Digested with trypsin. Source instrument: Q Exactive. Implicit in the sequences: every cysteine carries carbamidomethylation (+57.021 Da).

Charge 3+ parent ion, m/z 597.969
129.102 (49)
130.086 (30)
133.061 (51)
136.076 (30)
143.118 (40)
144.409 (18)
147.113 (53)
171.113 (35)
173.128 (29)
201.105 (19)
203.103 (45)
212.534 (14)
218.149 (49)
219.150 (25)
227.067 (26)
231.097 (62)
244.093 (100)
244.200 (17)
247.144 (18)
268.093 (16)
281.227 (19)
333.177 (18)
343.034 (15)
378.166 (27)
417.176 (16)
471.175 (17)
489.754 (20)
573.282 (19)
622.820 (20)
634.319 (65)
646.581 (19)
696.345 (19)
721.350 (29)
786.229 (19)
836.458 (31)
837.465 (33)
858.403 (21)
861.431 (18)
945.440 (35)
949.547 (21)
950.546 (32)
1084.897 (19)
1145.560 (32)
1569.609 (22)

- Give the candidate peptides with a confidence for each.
  VATEFVSISHSPGFDAK [confident]

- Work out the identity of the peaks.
  y1 (147.113) | y2 (218.149) | y3 (333.177) | y6 (634.319) | y7 (721.350) | y8 (858.403) | y9 (945.440) | y11 (1145.560) | y11++ (573.282) | y12++ (622.820) | y13++ (696.345) | b2 (171.113) | y1-H2O (129.102) | y1-NH3 (130.086) | a2 (143.118) | int. TEF (378.166) | int. PGFD (417.176)

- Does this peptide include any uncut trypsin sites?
  No.

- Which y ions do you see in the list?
  y1, y2, y3, y6, y7, y8, y9, y11, y12 and y13.